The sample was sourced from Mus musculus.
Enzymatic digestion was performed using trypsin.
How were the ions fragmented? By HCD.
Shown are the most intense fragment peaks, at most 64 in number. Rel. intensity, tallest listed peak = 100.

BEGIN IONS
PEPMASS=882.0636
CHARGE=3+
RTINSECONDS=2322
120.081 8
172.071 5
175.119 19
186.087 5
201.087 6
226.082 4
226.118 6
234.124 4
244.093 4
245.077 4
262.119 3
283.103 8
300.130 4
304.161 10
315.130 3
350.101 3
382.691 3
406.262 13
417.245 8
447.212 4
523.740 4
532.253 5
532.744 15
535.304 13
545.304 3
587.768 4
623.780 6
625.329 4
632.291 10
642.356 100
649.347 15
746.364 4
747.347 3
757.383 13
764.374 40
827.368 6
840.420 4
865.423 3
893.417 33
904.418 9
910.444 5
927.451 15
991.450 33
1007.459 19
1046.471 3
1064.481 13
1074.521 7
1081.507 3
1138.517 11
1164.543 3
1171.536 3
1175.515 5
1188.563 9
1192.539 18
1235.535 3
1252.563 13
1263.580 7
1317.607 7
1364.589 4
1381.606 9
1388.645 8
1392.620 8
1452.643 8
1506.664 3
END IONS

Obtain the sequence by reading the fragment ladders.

The precursor at m/z 882.0636 with charge 3+ has a neutral mass of 2643.169 Da.

y ladder (C-terminus first), start = water + proton (19.018):
y1 175.119: +156.101 = R
y2 304.161: +129.042 = E
y3 417.245: +113.084 = L/I
y4 545.304: +128.059 = Q
y5 642.356: +97.052 = P
y6 757.383: +115.027 = D
y7 904.418: +147.035 = M(+15.99)
y8 991.450: +87.032 = S
y9 1138.517: +147.067 = F
y10 1252.563: +114.046 = N
y11 1381.606: +129.043 = E
y12 1452.643: +71.037 = A
Last y ion to MH+: 1191.53 = an unresolved gap

b ions, from the N-terminus, starting at a proton (1.007):
b1 406.262: +405.255 = T with the terminal +304.21
b2 535.304: +129.042 = E
b3 649.347: +114.043 = N
b4 764.374: +115.027 = D
b5 893.417: +129.043 = E
b6 1007.459: +114.042 = N
b7 1064.481: +57.022 = G
b8 1192.539: +128.058 = Q
b9 1263.580: +71.041 = A
b10 1392.620: +129.040 = E
b11 1506.664: +114.044 = N

[+304.2071]-TENDENGQAENFSM[+15.9949]DPQLER is the matched peptide, and its calculated mass is 2643.168 Da. The ladders do not distinguish L from I.

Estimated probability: 99%
Fragment annotation: immonium F at 120.081 | NG internal at 172.071 | y(1) at 175.119 | GQ internal at 186.087 | AE internal at 201.087 | EN-H2O internal at 226.082 | PQ internal at 226.118 | NF-CO internal at 234.124 | EN internal at 244.093 | DE internal at 245.077 | NF internal at 262.119 | NGQ internal at 300.130 | y(2) at 304.161 | AEN internal at 315.130 | SM[+15.9949]D internal at 350.101 | b(1) at 406.262 | y(3) at 417.245 | b(2) at 535.304 | y(4) at 545.304 | y(5)-NH3 at 625.329 | y(5) at 642.356 | b(3) at 649.347 | b(4)-H2O at 746.364 | b(4)-NH3 at 747.347 | y(6) at 757.383 | b(4) at 764.374 | y(7)-CH4SO at 840.420 | a(5) at 865.423 | b(5) at 893.417 | y(7) at 904.418 | y(8)-CH4SO at 927.451 | y(8) at 991.450 | b(6) at 1007.459 | b(7)-H2O at 1046.471 | b(7) at 1064.481 | y(9)-CH4SO at 1074.521 | y(9) at 1138.517 | a(8) at 1164.543 | b(8)-NH3 at 1175.515 | y(10)-CH4SO at 1188.563 | b(8) at 1192.539 | y(10)-NH3 at 1235.535 | y(10) at 1252.563 | b(9) at 1263.580 | y(11)-CH4SO at 1317.607 | y(11)-NH3 at 1364.589 | y(11) at 1381.606 | y(12)-CH4SO at 1388.645 | b(10) at 1392.620 | y(12) at 1452.643 | b(11) at 1506.664